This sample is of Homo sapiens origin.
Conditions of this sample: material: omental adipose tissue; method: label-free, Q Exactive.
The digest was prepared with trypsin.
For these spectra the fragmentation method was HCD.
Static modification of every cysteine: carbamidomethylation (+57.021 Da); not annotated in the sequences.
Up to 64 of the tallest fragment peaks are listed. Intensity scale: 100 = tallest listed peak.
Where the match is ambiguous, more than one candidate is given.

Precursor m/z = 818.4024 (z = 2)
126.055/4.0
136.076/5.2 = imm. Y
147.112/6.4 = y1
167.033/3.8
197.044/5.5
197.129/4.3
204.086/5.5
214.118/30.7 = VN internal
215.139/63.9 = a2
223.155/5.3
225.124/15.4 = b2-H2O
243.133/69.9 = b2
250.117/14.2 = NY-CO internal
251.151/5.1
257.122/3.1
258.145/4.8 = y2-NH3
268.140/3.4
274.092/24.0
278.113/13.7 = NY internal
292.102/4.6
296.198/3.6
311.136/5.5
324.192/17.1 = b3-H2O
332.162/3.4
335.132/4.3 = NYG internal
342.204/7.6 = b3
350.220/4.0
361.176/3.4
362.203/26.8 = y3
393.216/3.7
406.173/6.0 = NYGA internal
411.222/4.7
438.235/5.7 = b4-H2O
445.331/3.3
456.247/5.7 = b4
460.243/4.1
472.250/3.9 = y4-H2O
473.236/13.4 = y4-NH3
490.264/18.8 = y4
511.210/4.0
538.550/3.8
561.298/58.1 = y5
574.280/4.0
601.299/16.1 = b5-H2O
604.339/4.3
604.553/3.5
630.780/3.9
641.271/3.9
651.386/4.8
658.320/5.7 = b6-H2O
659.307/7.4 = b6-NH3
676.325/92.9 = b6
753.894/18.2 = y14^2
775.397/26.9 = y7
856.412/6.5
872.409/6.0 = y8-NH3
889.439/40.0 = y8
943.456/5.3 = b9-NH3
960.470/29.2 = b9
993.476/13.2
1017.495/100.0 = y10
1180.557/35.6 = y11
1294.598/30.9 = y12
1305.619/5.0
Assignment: ELVNYGANVN[+0.9840]AQSQK
P(correct): 99%
Close rivals: none close
Modified residues: deamidation on N10
Monoisotopic mass: 1634.7900 Da
Mass error: +0.1 ppm
Backbone bonds with an ion: 13 of 14
Protein's organism: Homo sapiens
Precursor neutral mass: 1634.790 Da
Stretches of unproven order: S13-Q14